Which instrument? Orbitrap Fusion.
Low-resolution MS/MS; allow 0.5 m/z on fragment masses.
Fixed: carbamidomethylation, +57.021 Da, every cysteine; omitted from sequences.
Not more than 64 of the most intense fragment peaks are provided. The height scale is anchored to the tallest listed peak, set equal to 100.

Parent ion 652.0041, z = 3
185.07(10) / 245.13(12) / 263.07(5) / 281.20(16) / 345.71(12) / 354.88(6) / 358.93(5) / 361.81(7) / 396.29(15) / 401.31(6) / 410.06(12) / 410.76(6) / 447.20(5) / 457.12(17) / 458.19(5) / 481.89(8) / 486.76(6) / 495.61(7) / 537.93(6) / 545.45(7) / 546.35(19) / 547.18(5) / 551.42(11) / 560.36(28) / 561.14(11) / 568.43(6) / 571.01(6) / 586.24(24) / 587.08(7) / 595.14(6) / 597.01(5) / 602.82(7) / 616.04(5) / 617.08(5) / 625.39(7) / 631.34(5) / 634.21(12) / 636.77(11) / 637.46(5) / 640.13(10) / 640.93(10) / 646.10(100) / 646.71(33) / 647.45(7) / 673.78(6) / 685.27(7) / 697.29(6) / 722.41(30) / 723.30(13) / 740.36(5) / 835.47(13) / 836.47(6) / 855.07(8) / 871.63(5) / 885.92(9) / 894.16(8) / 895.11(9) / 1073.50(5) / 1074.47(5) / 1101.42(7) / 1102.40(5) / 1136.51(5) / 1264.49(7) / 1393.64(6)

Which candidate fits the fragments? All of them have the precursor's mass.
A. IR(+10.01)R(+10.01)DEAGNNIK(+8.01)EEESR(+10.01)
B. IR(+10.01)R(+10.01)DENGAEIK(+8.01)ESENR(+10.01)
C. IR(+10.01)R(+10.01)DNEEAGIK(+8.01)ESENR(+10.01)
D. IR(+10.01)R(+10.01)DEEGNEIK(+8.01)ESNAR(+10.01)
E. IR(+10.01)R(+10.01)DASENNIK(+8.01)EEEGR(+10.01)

Answer: D
Matched b and y ions by option: 13 for A, 10 for B, 8 for C, 19 for D and 8 for E.

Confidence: 99%
Annotation: {"646.10": "precursor-H2O(3+)", "722.41": "y6", "560.36": "b9(2+)", "586.24": "y5", "457.12": "y4", "281.20": "b4(2+)", "835.47": "y7", "723.30": "y6 M+1", "410.06": "b6(2+)", "345.71": "b5(2+)", "551.42": "b9-H2O(2+)", "185.07": "y1", "885.92": "b15(2+)", "587.08": "y5 M+1", "495.61": "b8(2+)", "361.81": "y6(2+)", "1264.49": "y11", "568.43": "y10(2+)", "486.76": "b8-H2O(2+)", "697.29": "y12(2+)", "836.47": "y7 M+1", "1393.64": "y12", "740.36": "b12-H2O(2+)", "458.19": "y4 M+1", "263.07": "b2-NH3"}